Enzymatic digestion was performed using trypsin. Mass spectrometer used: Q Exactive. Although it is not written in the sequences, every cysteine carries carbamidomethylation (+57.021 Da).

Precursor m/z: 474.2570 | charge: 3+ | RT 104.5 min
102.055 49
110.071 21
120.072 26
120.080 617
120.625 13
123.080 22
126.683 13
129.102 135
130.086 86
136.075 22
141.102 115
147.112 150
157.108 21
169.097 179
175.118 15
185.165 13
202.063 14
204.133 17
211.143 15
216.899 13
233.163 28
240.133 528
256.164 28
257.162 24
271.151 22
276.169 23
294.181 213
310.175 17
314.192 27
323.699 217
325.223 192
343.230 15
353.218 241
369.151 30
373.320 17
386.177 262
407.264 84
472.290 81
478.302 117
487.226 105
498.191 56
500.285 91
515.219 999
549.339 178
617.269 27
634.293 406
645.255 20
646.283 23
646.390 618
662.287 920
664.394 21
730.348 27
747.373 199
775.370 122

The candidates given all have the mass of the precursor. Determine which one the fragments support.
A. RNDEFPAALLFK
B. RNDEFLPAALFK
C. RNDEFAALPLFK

B
Ion types: b and y; matched: 8 for A, 13 for B and 8 for C.

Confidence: 0.99
Peak identities: 515.219 b4, 662.287 b5, 646.390 y6, 120.080 imm F, 240.133 int(PAA), 634.293 a5, 386.177 b3, 353.218 int(LPAA), 323.699 y6++, 294.181 y2, 747.373 a6, 169.097 int(PA), 549.339 y5, 147.112 y1, 129.102 y1-H2O, 775.370 b6, 478.302 y4, 141.102 int(PA-CO), 487.226 a4, 500.285 int(PAALF), 130.086 y1-NH3, 407.264 y3, 498.191 b4-NH3, 102.055 imm E, 369.151 b3-NH3, 256.164 int(AAL), 276.169 y2-H2O, 271.151 b2, 645.255 b5-NH3, 204.133 y3++, 211.143 int(LP)